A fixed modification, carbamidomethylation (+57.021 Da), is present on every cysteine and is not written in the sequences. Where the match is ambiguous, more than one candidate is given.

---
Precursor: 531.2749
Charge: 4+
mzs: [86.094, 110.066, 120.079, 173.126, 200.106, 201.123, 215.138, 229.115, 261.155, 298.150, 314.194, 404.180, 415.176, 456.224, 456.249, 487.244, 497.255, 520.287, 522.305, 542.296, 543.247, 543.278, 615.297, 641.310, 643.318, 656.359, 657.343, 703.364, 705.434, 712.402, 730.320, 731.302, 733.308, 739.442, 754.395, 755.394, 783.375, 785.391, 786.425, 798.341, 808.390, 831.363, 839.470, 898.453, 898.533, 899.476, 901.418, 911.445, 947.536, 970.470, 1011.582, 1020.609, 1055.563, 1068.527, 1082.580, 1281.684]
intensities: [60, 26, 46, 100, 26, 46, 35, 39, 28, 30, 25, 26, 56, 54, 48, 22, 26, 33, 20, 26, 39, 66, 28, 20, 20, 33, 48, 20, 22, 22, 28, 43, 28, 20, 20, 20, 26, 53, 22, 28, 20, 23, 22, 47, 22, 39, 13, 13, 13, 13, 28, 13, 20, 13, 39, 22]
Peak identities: Imm-L/I = 86.094; a(2) = 173.126; y(3)^2 = 200.106; b(2) = 201.123; y(4) = 456.224; b(6) = 615.297; y(6) = 656.359; y(14)^2 = 754.395; y(7) = 785.391; y(10) = 1082.580; y(12) = 1281.684
Top candidate: SILDADPEAQALLEISGHSR, strong, 90%
Modified residues: none
Formula: C90H148N26O33
Precursor mass error: +0.1 ppm
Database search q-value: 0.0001
From protein: MTOR-associated protein MEAK7 (MEAK7, Q6P9B6)
Location: 425-444
Organism: Homo sapiens
Observed mass: 2121.070 Da
Stretches of unproven order: S1-I2, L3-D6, P7-E8, A9-Q10, A11-L13, I15-S16, H18-R20

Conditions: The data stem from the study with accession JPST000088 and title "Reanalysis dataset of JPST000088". The material is from Homo sapiens. The protease here was trypsin. Analysis was carried out on TripleTOF 5600.